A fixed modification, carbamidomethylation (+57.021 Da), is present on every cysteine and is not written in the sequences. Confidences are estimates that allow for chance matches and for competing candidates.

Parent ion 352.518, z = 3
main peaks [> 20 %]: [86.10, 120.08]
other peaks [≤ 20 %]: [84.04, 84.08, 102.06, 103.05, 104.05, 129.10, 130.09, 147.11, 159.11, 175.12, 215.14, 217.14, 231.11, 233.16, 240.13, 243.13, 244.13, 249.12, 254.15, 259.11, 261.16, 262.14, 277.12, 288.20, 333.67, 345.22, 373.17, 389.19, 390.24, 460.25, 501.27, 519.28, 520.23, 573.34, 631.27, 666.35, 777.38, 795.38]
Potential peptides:
* FLEFEKDK - 0.99
Modified residues: none | Molecular formula: C50H74N10O15 | Theoretical neutral mass: 1054.5335 Da | Share of listed intensity explained: 86% | Backbone bonds with an ion: 6 of 7 | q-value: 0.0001 | Protein match: EF-hand domain-containing protein (DPMN_051188, A0A9D4CHF6) | Residues: 85-92 | Organism: Dreissena polymorpha | Order not shown by the fragments: F1-L2
Peak annotations: imm E-H2O at 84.04; imm K-NH3 at 84.08; imm L/I at 86.10; imm E at 102.06; imm F at 120.08; y1-H2O at 129.10; y1-NH3 at 130.09; y1 at 147.11; int LE-CO at 215.14; a2 at 233.16; int LE at 243.13; y2-H2O at 244.13; int EF-CO at 249.12; int EF-H2O at 259.11; b2 at 261.16; y2 at 262.14; int EF at 277.12; y5^2 at 333.67; int EKD at 373.17; b6-NH3^2 at 389.19; y3 at 390.24; y4-H2O at 501.27; y4 at 519.28; y5 at 666.35; b6-NH3 at 777.38; y6 at 795.38

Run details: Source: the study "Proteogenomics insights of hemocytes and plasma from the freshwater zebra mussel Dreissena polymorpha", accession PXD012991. The sample was prepared from Dreissena polymorpha. Proteins were cut into peptides with trypsin. Mass spectrometer: Q Exactive.